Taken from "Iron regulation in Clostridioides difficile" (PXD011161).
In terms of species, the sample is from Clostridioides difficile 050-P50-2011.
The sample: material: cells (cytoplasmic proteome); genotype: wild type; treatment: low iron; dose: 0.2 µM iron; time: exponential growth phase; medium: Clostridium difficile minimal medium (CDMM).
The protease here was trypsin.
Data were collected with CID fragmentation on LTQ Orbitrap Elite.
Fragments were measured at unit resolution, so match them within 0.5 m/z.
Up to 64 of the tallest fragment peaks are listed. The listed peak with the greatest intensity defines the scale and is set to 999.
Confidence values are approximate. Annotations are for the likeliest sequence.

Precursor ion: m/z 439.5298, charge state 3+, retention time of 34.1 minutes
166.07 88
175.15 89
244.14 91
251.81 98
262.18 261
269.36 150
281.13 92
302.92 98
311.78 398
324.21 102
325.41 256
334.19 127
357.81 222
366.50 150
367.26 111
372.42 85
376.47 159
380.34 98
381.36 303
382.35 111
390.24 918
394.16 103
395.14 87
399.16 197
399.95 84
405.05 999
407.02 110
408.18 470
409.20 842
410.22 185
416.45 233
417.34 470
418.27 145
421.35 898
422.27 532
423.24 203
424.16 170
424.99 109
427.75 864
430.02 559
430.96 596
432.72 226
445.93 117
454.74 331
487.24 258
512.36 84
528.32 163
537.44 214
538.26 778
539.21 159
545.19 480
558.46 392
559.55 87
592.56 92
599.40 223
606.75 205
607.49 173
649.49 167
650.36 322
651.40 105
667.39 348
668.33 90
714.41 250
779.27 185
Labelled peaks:
m/z 175.15: y1
m/z 262.18: y2
m/z 334.19: y5++
m/z 381.36: b6-H2O++
m/z 390.24: b6++
m/z 409.20: y3
m/z 410.22: y3 isotope
m/z 454.74: b7++
m/z 487.24: b4
m/z 528.32: b8++ or y8-H2O++
m/z 537.44: y8++
m/z 538.26: y4
m/z 539.21: y4 isotope
m/z 650.36: b5
m/z 651.40: b5 isotope
m/z 667.39: y5
m/z 668.33: y5 isotope
m/z 779.27: b6
Candidates, best first:
1. DKNEYEEFSR (confidence 0.99)
Monoisotopic mass: 1315.5681 Da | Mass error: -0.4 ppm | Matched intensity: 33% | Backbone bonds with an ion: 7 of 9 | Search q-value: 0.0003 | Precursor neutral mass: 1315.568 Da | Order not fixed by the main ion series: D1-K2, N3-E4